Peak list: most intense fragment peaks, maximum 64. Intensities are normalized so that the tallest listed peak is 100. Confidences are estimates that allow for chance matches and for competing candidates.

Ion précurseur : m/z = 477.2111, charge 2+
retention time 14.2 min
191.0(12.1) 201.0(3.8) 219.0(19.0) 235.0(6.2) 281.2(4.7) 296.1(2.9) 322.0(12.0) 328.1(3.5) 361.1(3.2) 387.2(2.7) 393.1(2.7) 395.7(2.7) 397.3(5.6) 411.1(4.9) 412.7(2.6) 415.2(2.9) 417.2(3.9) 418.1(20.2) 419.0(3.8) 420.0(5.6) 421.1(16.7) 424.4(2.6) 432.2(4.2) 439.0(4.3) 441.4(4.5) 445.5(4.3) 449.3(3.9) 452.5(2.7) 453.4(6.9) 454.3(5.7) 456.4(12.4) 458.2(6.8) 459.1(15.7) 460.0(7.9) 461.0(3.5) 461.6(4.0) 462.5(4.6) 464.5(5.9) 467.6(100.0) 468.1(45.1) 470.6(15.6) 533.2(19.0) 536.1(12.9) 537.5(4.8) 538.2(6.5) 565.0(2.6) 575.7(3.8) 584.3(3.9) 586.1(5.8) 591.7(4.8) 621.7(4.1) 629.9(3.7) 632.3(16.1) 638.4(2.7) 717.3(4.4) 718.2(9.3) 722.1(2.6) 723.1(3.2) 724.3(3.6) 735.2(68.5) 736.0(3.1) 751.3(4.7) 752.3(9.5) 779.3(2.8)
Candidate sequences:
- AFCVDGEGR, probability 99%
Modifications: none; Formula: C39H60N12O14S; Theoretical neutral mass: 952.4073 Da; Mass error: +0.4 ppm; Cleavages seen: 7 of 8; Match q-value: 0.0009; Species: Homo sapiens; Measured neutral mass: 952.408 Da; Stretches of unproven order: A1-F2
Fragment matches: a2 191.0, b2-H2O 201.0, b2 219.0, b3 322.0, y3 361.1, y4 418.1, y4 13C 419.0, b4 421.1, precursor-H2O^2 468.1, y5 533.2, b5 536.1, y6 632.3, y7-NH3 718.2, b7 722.1, y7 735.2, b8 779.3

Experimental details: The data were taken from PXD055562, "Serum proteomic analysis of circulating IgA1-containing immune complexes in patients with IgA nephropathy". The sample originates from Homo sapiens. Proteolysis: trypsin. Data acquired on LTQ Orbitrap Velos. Fragment masses are of low resolution, good to about 0.5 m/z.